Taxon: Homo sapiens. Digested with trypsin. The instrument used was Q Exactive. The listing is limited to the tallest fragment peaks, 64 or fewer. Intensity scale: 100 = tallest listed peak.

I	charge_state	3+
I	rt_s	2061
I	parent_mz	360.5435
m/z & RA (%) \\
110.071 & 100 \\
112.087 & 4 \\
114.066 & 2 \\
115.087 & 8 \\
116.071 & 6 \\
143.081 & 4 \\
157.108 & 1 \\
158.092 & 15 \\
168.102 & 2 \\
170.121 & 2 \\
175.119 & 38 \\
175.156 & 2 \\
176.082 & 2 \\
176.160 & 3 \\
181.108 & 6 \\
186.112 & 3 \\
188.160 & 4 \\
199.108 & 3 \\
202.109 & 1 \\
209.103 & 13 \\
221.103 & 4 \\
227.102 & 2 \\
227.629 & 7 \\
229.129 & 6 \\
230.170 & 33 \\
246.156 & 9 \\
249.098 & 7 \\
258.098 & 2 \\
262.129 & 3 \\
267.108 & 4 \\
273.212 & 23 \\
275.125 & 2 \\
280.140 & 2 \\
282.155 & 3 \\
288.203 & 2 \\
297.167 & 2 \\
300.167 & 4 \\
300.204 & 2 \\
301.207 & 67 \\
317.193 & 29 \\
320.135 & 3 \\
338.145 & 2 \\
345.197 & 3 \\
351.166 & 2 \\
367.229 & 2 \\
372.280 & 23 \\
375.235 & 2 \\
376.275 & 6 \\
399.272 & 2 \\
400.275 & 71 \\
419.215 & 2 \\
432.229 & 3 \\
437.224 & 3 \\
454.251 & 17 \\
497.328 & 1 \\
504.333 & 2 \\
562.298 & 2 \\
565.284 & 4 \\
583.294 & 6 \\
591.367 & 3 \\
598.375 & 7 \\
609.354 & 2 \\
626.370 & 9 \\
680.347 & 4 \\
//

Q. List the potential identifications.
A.
  [+229.1629]-AVPEHAAR (99%)

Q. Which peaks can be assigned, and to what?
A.
y1 +R	175.119
y2 +A	246.156
y3 +A	317.193
y4 +H	454.251
y4²⁺	227.629
y5 +E	583.294
y6 +P	680.347
b1 +[+229.1629]-A	301.207
b2 +V	400.275
b3 +P	497.328
b4 +E	626.370
y1-H2O	157.108
y1-NH3	158.092
y2-NH3	229.129
y3-NH3	300.167
y4-NH3	437.224
y5-H2O	565.284
a1	273.212
a2	372.280
a4	598.375
int AA-CO	115.087
int AA	143.081
int HA-CO	181.108
int PE-CO	199.108
int HA	209.103
int PE	227.102
int EH-H2O	249.098
int EH	267.108
int HAA	280.140
int EHA-H2O	320.135
int EHA	338.145
imm. H	110.071
imm. R-NH3	112.087
cleaved tag	230.170

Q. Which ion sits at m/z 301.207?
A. What appears at m/z 301.207 is b1, namely the first residue (A), charge 1+.